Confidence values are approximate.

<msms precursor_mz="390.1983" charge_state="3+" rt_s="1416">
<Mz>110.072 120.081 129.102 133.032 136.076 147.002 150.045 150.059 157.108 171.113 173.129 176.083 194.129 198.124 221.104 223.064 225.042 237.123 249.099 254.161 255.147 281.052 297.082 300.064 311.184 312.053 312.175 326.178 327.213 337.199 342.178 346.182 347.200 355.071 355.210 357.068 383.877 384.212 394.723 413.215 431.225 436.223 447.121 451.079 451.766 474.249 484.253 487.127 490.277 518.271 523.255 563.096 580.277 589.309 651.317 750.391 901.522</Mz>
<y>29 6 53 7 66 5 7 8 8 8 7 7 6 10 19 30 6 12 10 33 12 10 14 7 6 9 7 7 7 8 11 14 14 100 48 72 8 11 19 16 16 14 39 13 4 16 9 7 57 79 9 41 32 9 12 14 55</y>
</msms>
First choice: RPTYAGSKSAM 99%
Modified residues: none; Formula: C49H81N15O16S; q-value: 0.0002; Precursor neutral mass: 1167.573 Da; Stretches of unproven order: R1-P2, K8-A10
What each peak is:
Y immonium	136.076
y1	150.059
b2	254.161
a3	327.213
b3-H2O	337.199
b3	355.210
y4	436.223
a4	490.277
b4	518.271
y5	523.255
y6	580.277
b5	589.309
y7	651.317

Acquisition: Sample origin: Homo sapiens. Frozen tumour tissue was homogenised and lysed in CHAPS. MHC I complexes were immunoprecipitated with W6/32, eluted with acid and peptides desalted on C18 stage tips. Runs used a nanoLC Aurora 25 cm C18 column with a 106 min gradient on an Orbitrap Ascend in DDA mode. Recorded for this sample: material: primary tumor tissue (colon); clinical group: colorectal adenocarcinoma; extract: HLA class I peptides (W6/32 immunoprecipitation). Digestion protocol: none (no protease). What were the spectra measured on? Orbitrap Ascend.